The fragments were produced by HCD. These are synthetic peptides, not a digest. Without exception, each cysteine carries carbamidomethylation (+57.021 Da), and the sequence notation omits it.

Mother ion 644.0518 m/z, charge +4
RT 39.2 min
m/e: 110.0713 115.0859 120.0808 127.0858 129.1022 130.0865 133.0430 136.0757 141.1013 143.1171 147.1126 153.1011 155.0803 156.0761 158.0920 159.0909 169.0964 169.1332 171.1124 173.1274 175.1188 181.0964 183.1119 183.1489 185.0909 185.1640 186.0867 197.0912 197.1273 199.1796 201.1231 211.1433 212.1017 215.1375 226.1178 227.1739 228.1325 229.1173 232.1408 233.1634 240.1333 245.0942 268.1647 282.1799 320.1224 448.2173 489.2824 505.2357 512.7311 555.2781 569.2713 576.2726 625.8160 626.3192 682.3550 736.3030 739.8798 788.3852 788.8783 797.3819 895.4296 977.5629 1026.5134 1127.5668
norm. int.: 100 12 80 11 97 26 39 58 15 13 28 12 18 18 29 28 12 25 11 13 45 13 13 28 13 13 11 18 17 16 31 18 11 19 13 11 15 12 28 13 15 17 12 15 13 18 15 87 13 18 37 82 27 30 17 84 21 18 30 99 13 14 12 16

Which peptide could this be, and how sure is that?
NASGHTGDRQLILDDMLCAGSEGR [very high]

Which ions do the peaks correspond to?
110.07 [imm H], 133.04 [imm C(cam)], 158.09 [a2+], 175.12 [y1+], 181.10 [y3++], 186.09 [b2+], 199.18 [internal LI-CO], 201.12 [internal LD-CO], 227.17 [internal LI], 229.12 [internal LD], 232.14 [y2+], 448.22 [y4+], 505.24 [y5+], 512.73 [b10++], 569.27 [b11++], 576.27 [y6+], 625.82 [b12++], 626.32 [b12++ 13C], 682.36 [b13++], 736.30 [y7+], 739.88 [b14++], 788.39 [b15-H2O++], 788.88 [b15-NH3++], 797.38 [b15++]

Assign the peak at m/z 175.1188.
What appears at m/z 175.1188 is y1+, namely the last residue (R), charge 1+.

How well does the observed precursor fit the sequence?
theoretical_mz=644.0512; error=+0.9 ppm.

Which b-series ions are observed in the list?
b2, b10, b11, b12, b13, b14 and b15.

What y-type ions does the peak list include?
y1, y2, y3, y4, y5, y6 and y7.